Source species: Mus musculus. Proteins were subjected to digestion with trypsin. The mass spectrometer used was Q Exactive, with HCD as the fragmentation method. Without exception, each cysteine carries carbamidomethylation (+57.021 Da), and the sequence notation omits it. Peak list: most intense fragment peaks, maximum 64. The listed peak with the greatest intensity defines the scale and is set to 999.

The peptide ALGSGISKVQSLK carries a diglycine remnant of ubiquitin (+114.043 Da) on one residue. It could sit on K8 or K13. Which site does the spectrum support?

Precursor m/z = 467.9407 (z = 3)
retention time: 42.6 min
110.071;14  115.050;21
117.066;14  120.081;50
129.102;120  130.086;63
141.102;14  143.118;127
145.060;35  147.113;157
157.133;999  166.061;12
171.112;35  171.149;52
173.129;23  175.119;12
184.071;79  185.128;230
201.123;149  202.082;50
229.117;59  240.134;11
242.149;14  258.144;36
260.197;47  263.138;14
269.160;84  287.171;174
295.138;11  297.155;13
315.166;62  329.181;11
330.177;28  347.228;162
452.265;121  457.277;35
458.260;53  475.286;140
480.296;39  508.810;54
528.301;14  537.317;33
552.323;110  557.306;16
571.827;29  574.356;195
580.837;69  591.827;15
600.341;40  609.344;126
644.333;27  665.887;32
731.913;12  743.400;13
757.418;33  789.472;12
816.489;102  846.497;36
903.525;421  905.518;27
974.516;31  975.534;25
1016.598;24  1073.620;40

The modification is on K8: ALGSGISK[+114.0429]VQSLK. For y1 at 147.113, y3 at 347.228 and y5 at 574.356, K8 gives a match and placement on K13 gives none.

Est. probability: 0.99
Annotation:
y1 +K: 147.113
y2 +L: 260.197
y3 +S: 347.228
y4 +Q: 475.286
y5 +V: 574.356
y6 +K[+114.0429]: 816.489
y7 +S: 903.525
y7^2+: 452.265
y8 +I: 1016.598
y8^2+: 508.810
y9 +G: 1073.620
y9^2+: 537.317
y10^2+ +S: 580.837
y11^2+ +G: 609.344
y12^2+ +L: 665.887
b2 +AL: 185.128
b3 +G: 242.149
b4 +S: 329.181
b10^2+: 528.301
y1-H2O: 129.102
y1-NH3: 130.086
y4-H2O: 457.277
y4-NH3: 458.260
y10-H2O^2+: 571.827
y11-H2O^2+: 600.341
a2: 157.133
int GS-CO: 117.066
int LG-CO: 143.118
int GS: 145.060
int LG: 171.112
int IS-CO: 173.129
int GSG-H2O: 184.071
int IS: 201.123
int GSG: 202.082
int LGS-H2O: 240.134
int LGS: 258.144
int VQS-H2O: 297.155
int VQS: 315.166
int SK[+114.0429]: 330.177
int SK[+114.0429]VQ: 557.306